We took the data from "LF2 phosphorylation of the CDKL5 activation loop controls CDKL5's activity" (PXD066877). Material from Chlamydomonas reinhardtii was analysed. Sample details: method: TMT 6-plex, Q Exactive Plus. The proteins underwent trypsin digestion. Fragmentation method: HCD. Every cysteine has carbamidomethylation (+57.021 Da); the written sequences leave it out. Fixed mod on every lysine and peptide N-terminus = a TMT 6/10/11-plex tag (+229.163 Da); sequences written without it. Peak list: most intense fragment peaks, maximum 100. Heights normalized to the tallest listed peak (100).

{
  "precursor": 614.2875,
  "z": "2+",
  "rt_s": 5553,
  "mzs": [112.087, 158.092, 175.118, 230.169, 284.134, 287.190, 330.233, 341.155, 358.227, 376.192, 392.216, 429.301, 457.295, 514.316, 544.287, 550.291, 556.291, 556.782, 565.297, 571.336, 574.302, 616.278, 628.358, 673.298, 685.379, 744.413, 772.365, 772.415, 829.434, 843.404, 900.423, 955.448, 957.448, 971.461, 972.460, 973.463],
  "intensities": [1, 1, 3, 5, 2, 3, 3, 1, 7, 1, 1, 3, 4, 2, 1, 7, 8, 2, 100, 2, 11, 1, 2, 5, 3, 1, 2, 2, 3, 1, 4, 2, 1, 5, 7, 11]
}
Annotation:
175.118 → y1
287.190 → b1
358.227 → b2
457.295 → b3
514.316 → b4
571.336 → b5
628.358 → b6
685.379 → b7
772.415 → b8
829.434 → b9
158.092 → y1-NH3
616.278 → y8-H3PO4
673.298 → y9-H3PO4
772.365 → y10-H3PO4
843.404 → y11-H3PO4
330.233 → a2
429.301 → a3
744.413 → a8
565.297 → parent-H3PO4^2
112.087 → imm R-NH3
230.169 → intact tag
Hits:
#1 GAVGGGGSGGS(+79.97)R (80%)
#2 GAVGGGGS(+79.97)GGSR (20%)
The fragments leave the site open.
Protein's organism: Chlamydomonas reinhardtii
Neutral mass: 1226.560 Da